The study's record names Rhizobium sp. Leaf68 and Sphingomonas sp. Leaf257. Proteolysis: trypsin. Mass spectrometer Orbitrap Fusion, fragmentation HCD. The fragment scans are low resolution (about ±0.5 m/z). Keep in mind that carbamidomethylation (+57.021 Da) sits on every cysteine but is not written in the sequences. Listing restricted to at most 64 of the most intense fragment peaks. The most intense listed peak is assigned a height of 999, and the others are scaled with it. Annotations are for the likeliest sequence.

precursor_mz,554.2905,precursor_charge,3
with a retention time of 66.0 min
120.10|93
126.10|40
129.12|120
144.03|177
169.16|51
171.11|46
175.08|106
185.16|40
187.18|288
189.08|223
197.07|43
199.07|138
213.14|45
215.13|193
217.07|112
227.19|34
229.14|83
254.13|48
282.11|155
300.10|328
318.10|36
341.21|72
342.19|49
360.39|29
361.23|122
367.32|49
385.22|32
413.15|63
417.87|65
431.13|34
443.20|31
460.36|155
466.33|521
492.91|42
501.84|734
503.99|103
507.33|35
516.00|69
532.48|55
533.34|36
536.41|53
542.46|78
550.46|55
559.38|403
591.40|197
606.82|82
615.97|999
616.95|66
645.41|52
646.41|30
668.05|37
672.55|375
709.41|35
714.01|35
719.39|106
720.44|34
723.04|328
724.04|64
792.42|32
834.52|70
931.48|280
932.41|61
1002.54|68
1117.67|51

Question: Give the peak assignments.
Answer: {"615.97": "y11^2", "501.84": "y9^2", "466.33": "y8^2", "559.38": "y10^2", "672.55": "y12^2", "723.04": "y13^2", "300.10": "b3-H2O", "931.48": "y8", "189.08": "a2", "591.40": "y5", "460.36": "y4", "199.07": "b2-H2O", "361.23": "y3", "217.07": "b2", "175.08": "y1", "719.39": "y6", "606.82": "y11-H2O^2", "834.52": "y7", "1002.54": "y9", "417.87": "y7^2", "413.15": "b4-H2O", "932.41": "y8 13C", "1117.67": "y10", "318.10": "b3", "431.13": "b4", "720.44": "y6 13C", "360.39": "y6^2"}

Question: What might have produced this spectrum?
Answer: DTTILDAPDKMVSVR 0.99